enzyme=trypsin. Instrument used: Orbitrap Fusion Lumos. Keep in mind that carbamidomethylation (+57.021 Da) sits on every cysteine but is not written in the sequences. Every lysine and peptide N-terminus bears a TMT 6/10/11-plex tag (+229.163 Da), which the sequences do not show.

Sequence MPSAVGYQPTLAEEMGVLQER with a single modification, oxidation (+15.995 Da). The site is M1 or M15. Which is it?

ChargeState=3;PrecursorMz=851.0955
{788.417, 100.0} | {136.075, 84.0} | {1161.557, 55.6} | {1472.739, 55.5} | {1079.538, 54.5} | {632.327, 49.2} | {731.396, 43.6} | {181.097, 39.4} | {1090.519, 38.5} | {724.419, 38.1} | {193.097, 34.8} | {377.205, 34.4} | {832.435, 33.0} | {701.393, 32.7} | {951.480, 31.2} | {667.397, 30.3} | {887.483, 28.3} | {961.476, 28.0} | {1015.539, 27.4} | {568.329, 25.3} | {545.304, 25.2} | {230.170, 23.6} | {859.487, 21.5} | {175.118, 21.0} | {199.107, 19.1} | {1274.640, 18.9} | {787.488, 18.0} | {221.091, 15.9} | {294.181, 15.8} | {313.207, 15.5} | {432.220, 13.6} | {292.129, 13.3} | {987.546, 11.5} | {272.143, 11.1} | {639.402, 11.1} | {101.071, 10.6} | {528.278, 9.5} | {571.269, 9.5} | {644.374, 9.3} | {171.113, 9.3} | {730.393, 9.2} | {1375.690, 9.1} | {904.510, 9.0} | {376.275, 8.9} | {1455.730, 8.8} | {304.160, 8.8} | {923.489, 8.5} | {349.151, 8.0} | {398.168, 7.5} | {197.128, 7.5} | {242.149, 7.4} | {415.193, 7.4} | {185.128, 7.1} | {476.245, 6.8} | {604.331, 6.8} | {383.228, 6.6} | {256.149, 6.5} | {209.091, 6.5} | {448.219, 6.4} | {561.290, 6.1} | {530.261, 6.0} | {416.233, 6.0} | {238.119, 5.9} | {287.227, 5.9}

The modification is on M1: M(ox)PSAVGYQPTLAEEMGVLQER. M1 accounts for b6 at 788.417, y10 at 1161.557 and y13 at 1472.739, which M15 cannot do.

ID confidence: almost certain
Annotation: 101.071 -> Q immonium, 136.075 -> Y immonium, 171.113 -> int. AV, 175.118 -> y1, 181.097 -> int. PT-H2O, 185.128 -> int. LA, 193.097 -> int. GY-CO, 199.107 -> int. PT, 221.091 -> int. GY, 230.170 -> cleaved tag, 242.149 -> int. LQ, 292.129 -> int. YQ, 304.160 -> y2, 349.151 -> int. GYQ, 377.205 -> b1, 383.228 -> int. PTLA, 415.193 -> y3-NH3, 432.220 -> y3, 448.219 -> int. VGYQ, 528.278 -> y4-NH3, 545.304 -> y4, 561.290 -> b3, 568.329 -> b4-CH4SO, 604.331 -> a4, 632.327 -> b4, 644.374 -> y5, 667.397 -> b5-CH4SO, 701.393 -> y6, 724.419 -> b6-CH4SO, 731.396 -> b5, 788.417 -> b6, 832.435 -> y7, 887.483 -> b7-CH4SO, 923.489 -> a7, 951.480 -> b7, 961.476 -> y8, 1015.539 -> b8-CH4SO, 1079.538 -> b8, 1090.519 -> y9, 1161.557 -> y10, 1274.640 -> y11, 1375.690 -> y12, 1472.739 -> y13